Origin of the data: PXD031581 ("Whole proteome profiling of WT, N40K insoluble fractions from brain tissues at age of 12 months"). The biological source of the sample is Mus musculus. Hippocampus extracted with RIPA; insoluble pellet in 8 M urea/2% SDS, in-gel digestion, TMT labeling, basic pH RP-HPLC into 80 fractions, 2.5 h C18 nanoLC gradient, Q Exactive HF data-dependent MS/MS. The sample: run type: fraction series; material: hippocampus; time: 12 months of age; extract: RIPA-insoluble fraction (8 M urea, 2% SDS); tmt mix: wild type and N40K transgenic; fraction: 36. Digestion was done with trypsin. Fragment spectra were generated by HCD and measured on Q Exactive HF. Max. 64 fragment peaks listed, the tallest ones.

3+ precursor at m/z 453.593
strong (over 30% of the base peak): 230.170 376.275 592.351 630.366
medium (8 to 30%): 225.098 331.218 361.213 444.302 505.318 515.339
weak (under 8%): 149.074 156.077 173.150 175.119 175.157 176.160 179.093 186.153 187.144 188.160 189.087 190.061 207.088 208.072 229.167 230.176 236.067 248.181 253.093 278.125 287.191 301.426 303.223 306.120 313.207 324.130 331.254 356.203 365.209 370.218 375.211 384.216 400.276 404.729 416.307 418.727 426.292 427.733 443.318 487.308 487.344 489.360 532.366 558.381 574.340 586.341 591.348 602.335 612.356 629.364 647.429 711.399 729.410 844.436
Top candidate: (+229.16)-TIADHSEK(+229.16) (0.99)
Modifications: a TMT 6/10/11-plex tag on the N-terminus and a TMT 6/10/11-plex tag on K8; Calculated monoisotopic mass: 1357.7607 Da; Share of listed intensity explained: 80%; Species: Mus musculus; Measured neutral mass: 1357.757 Da
Peak identities: b4 (630.366) | y3 (592.351) | whole tag (230.170) | y1 (376.275) | b2 (444.302) | b1 (331.218) | y2 (505.318) | b3 (515.339) | int HS (225.098) | int DH (253.093) | a2 (416.307) | a1 (303.223) | y2-H2O (487.308) | b5^2 (384.216) | y3-H2O (574.340) | y4 (729.410) | b6-H2O^2 (418.727) | int HS-H2O (207.088) | y4-H2O^2 (356.203) | b2-H2O (426.292) | a3 (487.344) | int ADH (324.130) | b4-H2O (612.356) | y4-H2O (711.399) | y4^2 (365.209) | b5-H2O^2 (375.211) | y5 (844.436) | b6^2 (427.733)